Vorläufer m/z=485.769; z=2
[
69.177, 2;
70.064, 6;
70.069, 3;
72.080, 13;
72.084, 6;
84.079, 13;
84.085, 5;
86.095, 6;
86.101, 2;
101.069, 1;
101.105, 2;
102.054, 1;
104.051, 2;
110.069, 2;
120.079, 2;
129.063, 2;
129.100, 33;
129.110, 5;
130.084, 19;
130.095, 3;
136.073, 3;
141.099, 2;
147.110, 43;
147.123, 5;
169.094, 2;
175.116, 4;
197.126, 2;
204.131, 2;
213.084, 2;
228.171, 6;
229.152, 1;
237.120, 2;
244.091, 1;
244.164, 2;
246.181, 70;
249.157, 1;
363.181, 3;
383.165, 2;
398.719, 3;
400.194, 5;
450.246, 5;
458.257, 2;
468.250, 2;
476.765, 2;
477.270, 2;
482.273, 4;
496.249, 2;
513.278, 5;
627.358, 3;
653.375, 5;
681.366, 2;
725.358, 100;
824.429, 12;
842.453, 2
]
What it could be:
- AGDRLPDVK, 99%
Molecular formula: C41H71N13O14; Calculated mass: 969.5243 Da; Explained intensity: 74%; Measured neutral mass: 969.523 Da
Fragment assignments: 70.064 [imm P]; 72.080 [imm V]; 84.079 [imm K-NH3]; 86.095 [imm L/I]; 101.069 [a2]; 101.105 [imm K]; 129.063 [b2]; 130.084 [y1-NH3]; 147.110 [y1]; 228.171 [y2-H2O]; 229.152 [y2-NH3]; 244.091 [b3]; 246.181 [y2]; 363.181 [b7 2+]; 383.165 [b4-NH3]; 400.194 [b4]; 450.246 [y8 2+]; 458.257 [y4]; 476.765 [p-H2O 2+]; 482.273 [internal-DRLP]; 496.249 [b5-NH3]; 513.278 [b5]; 725.358 [b7]; 824.429 [b8]

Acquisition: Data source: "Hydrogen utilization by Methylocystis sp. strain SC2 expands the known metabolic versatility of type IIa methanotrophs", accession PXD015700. The sample was obtained from Methylocystis hydrogenophila. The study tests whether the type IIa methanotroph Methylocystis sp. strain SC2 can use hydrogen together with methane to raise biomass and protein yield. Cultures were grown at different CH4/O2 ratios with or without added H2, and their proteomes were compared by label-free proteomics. The proteins had been digested by trypsin. Run on Q Exactive.